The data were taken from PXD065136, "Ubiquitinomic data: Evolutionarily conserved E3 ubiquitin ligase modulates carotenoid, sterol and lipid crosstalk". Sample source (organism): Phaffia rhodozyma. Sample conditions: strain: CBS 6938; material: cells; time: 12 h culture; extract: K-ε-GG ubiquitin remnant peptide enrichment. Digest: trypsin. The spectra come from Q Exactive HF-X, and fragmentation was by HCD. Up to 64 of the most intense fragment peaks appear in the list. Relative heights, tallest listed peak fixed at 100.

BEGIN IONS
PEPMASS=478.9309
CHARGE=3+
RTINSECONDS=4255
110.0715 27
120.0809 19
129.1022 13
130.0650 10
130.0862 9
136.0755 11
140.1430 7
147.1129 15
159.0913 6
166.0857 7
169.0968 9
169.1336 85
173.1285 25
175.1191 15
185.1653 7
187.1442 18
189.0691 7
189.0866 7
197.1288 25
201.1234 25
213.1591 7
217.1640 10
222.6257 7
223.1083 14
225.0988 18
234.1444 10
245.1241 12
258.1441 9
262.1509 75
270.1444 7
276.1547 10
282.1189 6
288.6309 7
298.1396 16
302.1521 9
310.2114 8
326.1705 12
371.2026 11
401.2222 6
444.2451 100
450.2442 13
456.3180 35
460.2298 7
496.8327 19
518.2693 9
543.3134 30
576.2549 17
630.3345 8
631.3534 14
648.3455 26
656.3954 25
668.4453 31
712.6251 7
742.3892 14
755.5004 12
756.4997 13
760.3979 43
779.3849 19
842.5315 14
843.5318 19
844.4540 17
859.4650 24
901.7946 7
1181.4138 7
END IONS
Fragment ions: 444.2451: y4, 543.3134: y5, 110.0715: imm. H, 648.3455: b7, 656.3954: y6, 779.3849: b8, 225.0988: b2, 844.4540: y8, 298.1396: internal PAE, 147.1129: y1, 129.1022: y1-H2O, 276.1547: y2, 302.1521: internal LGM, 130.0862: y1-NH3, 258.1441: y2-H2O, 310.2114: internal PVL, 630.3345: b7-H2O, 222.6257: y4(2+), 460.2298: b5-H2O, 401.2222: internal VLGM, 282.1189: b3
Best hit: HSGPVLGMLVPAEK
Assignment confidence: 99%
Mass error: +0.6 ppm | Intensity explained: 34% | Bond coverage: 9 of 13 | Source protein: Concanavalin A-like lectin/glucanase, subgroup (A0A0F7SFR5) | Residues: 54-67 | Species: Phaffia rhodozyma | Precursor neutral mass: 1433.771 Da